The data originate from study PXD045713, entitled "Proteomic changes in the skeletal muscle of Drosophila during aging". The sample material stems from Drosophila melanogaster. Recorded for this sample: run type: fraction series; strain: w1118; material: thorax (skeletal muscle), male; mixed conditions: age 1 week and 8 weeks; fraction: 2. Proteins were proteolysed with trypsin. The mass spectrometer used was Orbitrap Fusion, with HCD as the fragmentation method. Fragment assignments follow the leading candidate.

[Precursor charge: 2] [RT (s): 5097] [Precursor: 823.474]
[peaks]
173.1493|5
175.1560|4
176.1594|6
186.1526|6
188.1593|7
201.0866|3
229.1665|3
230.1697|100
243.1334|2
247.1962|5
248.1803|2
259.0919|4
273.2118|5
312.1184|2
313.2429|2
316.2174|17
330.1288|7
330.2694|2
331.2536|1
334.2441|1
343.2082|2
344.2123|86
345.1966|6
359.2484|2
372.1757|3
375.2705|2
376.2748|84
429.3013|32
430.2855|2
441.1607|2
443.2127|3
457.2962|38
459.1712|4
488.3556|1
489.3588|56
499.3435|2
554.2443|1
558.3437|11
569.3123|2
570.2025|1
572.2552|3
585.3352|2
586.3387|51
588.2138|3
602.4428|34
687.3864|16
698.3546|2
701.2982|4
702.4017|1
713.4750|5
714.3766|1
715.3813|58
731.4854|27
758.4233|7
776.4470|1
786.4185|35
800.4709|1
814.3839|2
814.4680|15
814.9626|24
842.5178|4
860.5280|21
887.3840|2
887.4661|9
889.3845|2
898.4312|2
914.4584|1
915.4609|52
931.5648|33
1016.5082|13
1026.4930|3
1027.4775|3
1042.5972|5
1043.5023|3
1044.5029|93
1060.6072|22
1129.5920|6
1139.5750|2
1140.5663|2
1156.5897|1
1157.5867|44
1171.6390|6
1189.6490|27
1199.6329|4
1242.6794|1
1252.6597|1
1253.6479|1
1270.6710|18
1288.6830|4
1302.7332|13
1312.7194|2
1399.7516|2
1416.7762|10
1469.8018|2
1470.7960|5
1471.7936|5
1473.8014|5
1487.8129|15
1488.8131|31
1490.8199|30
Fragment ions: [(376.2748, "y1"), (489.3588, "y2"), (602.4428, "y3"), (731.4854, "y4"), (860.5280, "y5"), (931.5648, "y6"), (1060.6072, "y7"), (1189.6490, "y8"), (1302.7332, "y9"), (344.2123, "b1"), (457.2962, "b2"), (586.3387, "b3"), (715.3813, "b4"), (786.4185, "b5"), (915.4609, "b6"), (1044.5029, "b7"), (1157.5867, "b8"), (1270.6710, "b9"), (359.2484, "y1-NH3"), (713.4750, "y4-H2O"), (842.5178, "y5-H2O"), (1042.5972, "y7-H2O"), (1171.6390, "y8-H2O"), (569.3123, "b3-NH3"), (698.3546, "b4-NH3"), (898.4312, "b6-NH3"), (1026.4930, "b7-H2O"), (1027.4775, "b7-NH3"), (1139.5750, "b8-H2O"), (1140.5663, "b8-NH3"), (1252.6597, "b9-H2O"), (1253.6479, "b9-NH3"), (316.2174, "a1"), (429.3013, "a2"), (558.3437, "a3"), (687.3864, "a4"), (758.4233, "a5"), (887.4661, "a6"), (1016.5082, "a7"), (1129.5920, "a8"), (1242.6794, "a9"), (814.4680, "precursor-H2O²⁺"), (814.9626, "precursor-NH3²⁺"), (201.0866, "int. EA"), (243.1334, "int. IE"), (259.0919, "int. EE"), (312.1184, "int. EEA-H2O"), (330.1288, "int. EEA"), (372.1757, "int. IEE"), (443.2127, "int. IEEA"), (459.1712, "int. EEAE"), (230.1697, "tag ion")]
Putative IDs:
1. [+229.1629]-NIEEAEEILK[+229.1629] (confidence 99%)
Calculated mass: 1644.9340 Da; Share of listed intensity explained: 84%; Bond coverage: 9 of 9; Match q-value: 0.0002; Source protein: Titin (sls, Q9I7U4); Residues: 14922-14931; Measured neutral mass: 1644.933 Da; Order not shown by the fragments: none